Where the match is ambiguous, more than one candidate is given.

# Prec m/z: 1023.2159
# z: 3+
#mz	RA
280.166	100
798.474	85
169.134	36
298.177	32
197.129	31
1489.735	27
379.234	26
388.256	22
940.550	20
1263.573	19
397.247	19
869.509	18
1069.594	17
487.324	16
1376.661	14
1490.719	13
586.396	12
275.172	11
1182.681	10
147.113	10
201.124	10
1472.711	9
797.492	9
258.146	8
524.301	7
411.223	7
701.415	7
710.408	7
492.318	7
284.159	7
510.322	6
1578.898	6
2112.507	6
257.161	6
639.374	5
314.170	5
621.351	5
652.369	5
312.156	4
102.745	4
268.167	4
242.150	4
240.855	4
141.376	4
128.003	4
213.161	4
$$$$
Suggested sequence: IGMTQVFAENGDLIPVTVIEAAPN(+0.98)VVLQK
Certainty: 98%
Mods: deamidation on N24 | Precursor error: -1.7 ppm
Peak identities:
int(PVT-H2O)	280.166
y7	798.474
int(PV-CO)	169.134
int(PVT)	298.177
int(PV)	197.129
b14	1489.735
y3	388.256
y9	940.550
b12	1263.573
int(PVTV)	397.247
y8	869.509
y10	1069.594
y4	487.324
b13	1376.661
y5	586.396
y2	275.172
y11	1182.681
y1	147.113
int(VT)	201.124
b14-NH3	1472.711
y2-NH3	258.146
int(PN(+0.98)VV)	411.223
y6	701.415
y15	1578.898
y2-H2O	257.161
int(PVTVIE)	639.374
int(IEA)	314.170
int(PN(+0.98)VVLQ)	652.369
int(PN(+0.98)V)	312.156
int(LQ)	242.150
int(VI)	213.161

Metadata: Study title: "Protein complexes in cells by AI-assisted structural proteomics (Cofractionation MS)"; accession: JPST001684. The analysed material came from Bacillus subtilis subsp. subtilis str. 168. Experimental condition: strain: 168. Proteolysis was carried out with trypsin. Source instrument: Q Exactive.